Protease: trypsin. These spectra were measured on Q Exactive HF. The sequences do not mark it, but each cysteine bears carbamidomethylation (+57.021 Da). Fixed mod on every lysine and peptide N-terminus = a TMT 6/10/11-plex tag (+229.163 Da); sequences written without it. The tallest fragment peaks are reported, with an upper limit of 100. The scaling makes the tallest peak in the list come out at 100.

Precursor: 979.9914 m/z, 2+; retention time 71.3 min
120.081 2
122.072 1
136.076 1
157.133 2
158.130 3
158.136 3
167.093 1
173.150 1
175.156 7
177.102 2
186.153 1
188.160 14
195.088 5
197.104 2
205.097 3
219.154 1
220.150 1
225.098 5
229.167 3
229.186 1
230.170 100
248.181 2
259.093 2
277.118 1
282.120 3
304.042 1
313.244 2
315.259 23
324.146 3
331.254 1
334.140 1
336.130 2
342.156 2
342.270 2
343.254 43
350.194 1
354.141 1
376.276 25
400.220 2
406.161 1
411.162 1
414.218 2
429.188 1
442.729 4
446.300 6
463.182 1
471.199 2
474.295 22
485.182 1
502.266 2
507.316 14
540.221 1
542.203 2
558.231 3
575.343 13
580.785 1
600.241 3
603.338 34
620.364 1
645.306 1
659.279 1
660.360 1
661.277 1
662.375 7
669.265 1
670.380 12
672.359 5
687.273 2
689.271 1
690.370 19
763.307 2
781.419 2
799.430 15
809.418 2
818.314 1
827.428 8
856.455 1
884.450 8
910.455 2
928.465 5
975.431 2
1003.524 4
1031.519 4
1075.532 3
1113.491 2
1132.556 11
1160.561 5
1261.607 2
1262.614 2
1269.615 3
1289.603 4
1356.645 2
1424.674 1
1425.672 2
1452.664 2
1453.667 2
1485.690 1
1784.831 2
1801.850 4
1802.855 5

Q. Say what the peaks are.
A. y1 (376.276); y2 (507.316); y3 (670.380); y5 (928.465); y6 (1075.532); y7 (1132.556); y8 (1269.615); y9 (1356.645); y10 (1485.690); b1 (343.254); b2 (474.295); b3 (603.338); b4 (690.370); b5 (827.428); b6 (884.450); b6 2+ (442.729); b7 (1031.519); b8 (1160.561); b8 2+ (580.785); b9 (1289.603); b9 2+ (645.306); b10 (1452.664); y4-H2O (781.419); y5-H2O (910.455); b4-H2O (672.359); b5-H2O (809.418); a1 (315.259); a2 (446.300); a3 (575.343); a4 (662.375); a5 (799.430); a6 (856.455); a7 (1003.524); a9 (1261.607); a10 (1424.674); int. HG-CO (167.093); int. GF-CO (177.102); int. HG (195.088); int. SH-CO (197.104); int. GF (205.097); int. SH (225.098); int. EE (259.093); int. FE (277.118); int. SHG (282.120); int. GFE (334.140); int. ESH-H2O (336.130); int. HGF (342.156); int. ESH (354.141); int. FEE (406.161); int. ESHG (411.162); int. SHGF (429.188); int. GFEE (463.182); int. HGFE (471.199); int. MESH (485.182); immonium F (120.081); immonium Y (136.076); cleaved tag (230.170); a9 M+1 (1262.614); a10 M+1 (1425.672); b10 M+1 (1453.667)

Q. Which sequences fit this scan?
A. LMESHGFEEYMK
Probability correct: 0.99

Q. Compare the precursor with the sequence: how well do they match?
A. -0.1 ppm, based on a calculated m/z of 979.9915.

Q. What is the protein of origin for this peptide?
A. Fatty acid-binding protein 5 (Fabp5, Q05816), residues 13 to 24.